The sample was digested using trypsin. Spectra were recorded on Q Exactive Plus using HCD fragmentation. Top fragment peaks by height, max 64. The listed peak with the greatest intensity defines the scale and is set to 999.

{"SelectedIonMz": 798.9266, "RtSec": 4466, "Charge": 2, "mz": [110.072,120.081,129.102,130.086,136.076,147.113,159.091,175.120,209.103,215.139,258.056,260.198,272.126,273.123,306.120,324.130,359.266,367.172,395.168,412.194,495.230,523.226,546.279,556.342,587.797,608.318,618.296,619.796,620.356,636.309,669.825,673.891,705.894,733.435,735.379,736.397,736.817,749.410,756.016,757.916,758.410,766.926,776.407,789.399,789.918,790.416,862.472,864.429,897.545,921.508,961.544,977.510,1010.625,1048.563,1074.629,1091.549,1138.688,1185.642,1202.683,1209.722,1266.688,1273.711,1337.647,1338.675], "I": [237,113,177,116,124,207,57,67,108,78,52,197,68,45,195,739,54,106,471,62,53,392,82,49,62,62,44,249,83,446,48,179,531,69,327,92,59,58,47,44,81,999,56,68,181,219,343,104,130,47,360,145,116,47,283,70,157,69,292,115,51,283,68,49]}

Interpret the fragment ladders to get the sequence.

Charge 2+ and m/z 798.9266 put the neutral mass of the precursor at 1595.839 Da.

In the y series, reading runs from the C-terminus and begins at water plus a proton (19.018):
y1 147.113: +128.095 = K
y2 260.198: +113.085 = L/I
y3 359.266: +99.068 = V
y? 733.435: +374.169 = a gap (residues unknown)
y? 862.472: +129.037 = E
y? 961.544: +99.072 = V
y? 1074.629: +113.085 = L/I
y? 1202.683: +128.054 = Q
y? 1273.711: +71.028 = A
From the last y ion to the whole peptide (MH+): 323.13 = a mass that would fit H + W

b-ion series, N-terminus onward, starting at 1.007 (a proton):
b? 324.130: +323.123 = a mass that would fit H + W
b? 395.168: +71.038 = A
b? 523.226: +128.058 = Q
b? 636.309: +113.083 = L/I
b? 735.379: +99.070 = V
b? 864.429: +129.050 = E
b? 977.510: +113.081 = L/I
b? 1091.549: +114.039 = N
b? 1337.647: +246.098 = a mass that would fit M(+15.99) + V
Final b -> MH+ less water: 241.19 = a mass that would fit K + L/I

Between the cleavages of b 1091.549 and y 359.266, by the precursor mass: 147.04 = M(+15.99)

These steps get as far as {323.123}AQLVELNM[+15.9949]VLK, leaving the gaps open. Read L as L or I.

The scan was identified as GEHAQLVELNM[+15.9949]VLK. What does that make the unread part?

GEH weighs 323.123, for the gap of 323.123.
The whole peptide comes to 1595.834 Da, against 1595.839 measured.

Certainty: near certain
Marked peaks:
110.072 → imm(H)
129.102 → y1-18
130.086 → y1-17
147.113 → y1
209.103 → int(HA)
260.198 → y2
306.120 → b3-18
324.130 → b3
359.266 → y3
367.172 → a4
395.168 → b4
495.230 → a5
523.226 → b5
546.279 → b10^2+
556.342 → y5-64
608.318 → a6
618.296 → b6-18
619.796 → b11^2+
636.309 → b6
673.891 → y12-64^2+
705.894 → y12^2+
733.435 → y6
735.379 → b7
766.926 → parent-64^2+
789.918 → parent-18^2+
790.416 → parent-17^2+
862.472 → y7
864.429 → b8
897.545 → y8-64
961.544 → y8
977.510 → b9
1010.625 → y9-64
1074.629 → y9
1091.549 → b10
1138.688 → y10-64
1202.683 → y10
1209.722 → y11-64
1273.711 → y11
1337.647 → b12